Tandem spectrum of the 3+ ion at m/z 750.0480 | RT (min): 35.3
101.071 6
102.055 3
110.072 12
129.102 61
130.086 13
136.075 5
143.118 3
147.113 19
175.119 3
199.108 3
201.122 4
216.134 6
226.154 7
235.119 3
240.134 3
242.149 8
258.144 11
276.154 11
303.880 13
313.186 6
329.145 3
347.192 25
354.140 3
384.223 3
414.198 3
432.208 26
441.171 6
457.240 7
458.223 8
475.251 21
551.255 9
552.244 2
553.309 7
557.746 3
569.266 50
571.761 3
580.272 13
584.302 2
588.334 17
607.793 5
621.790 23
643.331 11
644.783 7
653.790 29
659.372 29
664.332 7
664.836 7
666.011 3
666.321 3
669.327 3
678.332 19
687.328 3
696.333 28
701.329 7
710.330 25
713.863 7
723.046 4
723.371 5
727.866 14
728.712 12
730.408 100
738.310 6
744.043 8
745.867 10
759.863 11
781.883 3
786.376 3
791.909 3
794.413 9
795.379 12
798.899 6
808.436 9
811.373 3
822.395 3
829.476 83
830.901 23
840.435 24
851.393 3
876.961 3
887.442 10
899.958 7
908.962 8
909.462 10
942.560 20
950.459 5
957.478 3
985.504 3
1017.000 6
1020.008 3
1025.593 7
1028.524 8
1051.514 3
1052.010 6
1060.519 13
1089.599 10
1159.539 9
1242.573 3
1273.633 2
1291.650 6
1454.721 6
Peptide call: KSTDHPKYSDM(+15.99)IVAAIQAEK (prob. 99%)
PTMs: oxidation on M11
Elemental formula: C97H158N26O33S
Monoisotopic mass: 2247.1205 Da
Mass error: +0.7 ppm
Matched intensity: 84%
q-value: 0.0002
Taxon: Homo sapiens
Peak labels:
730.408 y7
829.476 y8
129.102 y1-H2O
569.266 b5
659.372 y6
653.790 b11^2
432.208 b4
347.192 y3
710.330 b12^2
840.435 y15^2
830.901 b15^2
475.251 y4
942.560 y9
147.113 y1
678.332 y18^3
588.334 y5
727.866 y13^2
1060.519 y19^2
580.272 b10^2
130.086 y1-NH3
728.712 p-CH4SO^3
795.379 b14^2
110.072 immonium H
759.863 b13^2
276.154 y2
258.144 y2-H2O
909.462 y16^2+i
1089.599 y10
887.442 b16^2
551.255 b5-H2O
1159.539 b10
794.413 b7
808.436 y15-CH4SO^2
744.043 p-H2O^3
458.223 y4-NH3
908.962 y16^2
242.149 internal IQ
1028.524 y19-CH4SO^2
1025.593 y10-CH4SO
644.783 b11-H2O^2
899.958 y16-H2O^2
226.154 internal PK
457.240 y4-H2O
701.329 b12-H2O^2
1017.000 y18^2
1291.650 y12
1454.721 y13
1052.010 y19-NH3^2
313.186 internal AIQ
216.134 b2
101.071 immonium Q
738.310 internal PKYSDM(+15.99)
441.171 internal STDH
136.075 immonium Y
957.478 b8
384.223 internal AAIQ
102.055 immonium E
822.395 b15-NH3^2
354.140 internal TDH
791.909 y14^2
329.145 internal QAE
876.961 y16-CH4SO^2
666.321 b6
1051.514 b19^2
786.376 b14-H2O^2
235.119 internal HP
1242.573 b11-CH4SO
199.108 b2-NH3
571.761 b10-NH3^2
414.198 b4-H2O
552.244 b5-NH3
1273.633 y12-H2O

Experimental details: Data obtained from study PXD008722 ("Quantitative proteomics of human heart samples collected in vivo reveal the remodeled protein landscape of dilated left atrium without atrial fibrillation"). Origin (species): Homo sapiens. Experimental condition: material: right atrium biopsy; clinical group: mitral valve regurgitation; fraction: 1. The digest was prepared with trypsin. The instrument was Q Exactive, and the fragmentation method was HCD.